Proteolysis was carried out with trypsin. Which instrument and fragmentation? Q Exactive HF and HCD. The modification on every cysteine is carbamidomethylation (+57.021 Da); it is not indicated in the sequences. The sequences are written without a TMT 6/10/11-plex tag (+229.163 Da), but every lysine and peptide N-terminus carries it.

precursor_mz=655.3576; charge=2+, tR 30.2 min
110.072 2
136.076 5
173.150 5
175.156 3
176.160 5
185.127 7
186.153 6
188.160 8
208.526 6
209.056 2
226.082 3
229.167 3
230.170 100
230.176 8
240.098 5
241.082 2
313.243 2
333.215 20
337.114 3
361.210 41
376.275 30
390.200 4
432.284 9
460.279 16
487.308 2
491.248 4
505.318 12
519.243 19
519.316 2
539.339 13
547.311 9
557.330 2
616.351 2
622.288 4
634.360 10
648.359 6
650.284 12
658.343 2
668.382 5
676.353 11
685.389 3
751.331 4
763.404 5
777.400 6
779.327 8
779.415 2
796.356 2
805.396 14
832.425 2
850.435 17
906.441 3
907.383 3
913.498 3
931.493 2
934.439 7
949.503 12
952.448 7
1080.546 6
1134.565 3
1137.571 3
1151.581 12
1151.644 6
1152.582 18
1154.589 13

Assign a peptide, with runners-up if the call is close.
MVSEEEK
Reliability: 0.99

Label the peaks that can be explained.
ion	m/z
y1	376.275
y2	505.318
y3	634.360
y4	763.404
y5	850.435
y6	949.503
b1	361.210
b2	460.279
b3	547.311
b4	676.353
b5	805.396
b6	934.439
y2-H2O	487.308
y3-H2O	616.351
y5-H2O	832.425
y6-H2O	931.493
b4-H2O	658.343
a1	333.215
a2	432.284
a3	519.316
a4	648.359
a5	777.400
a6	906.441
cleaved tag	230.170

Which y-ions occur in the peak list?
y1, y2, y3, y4, y5 and y6.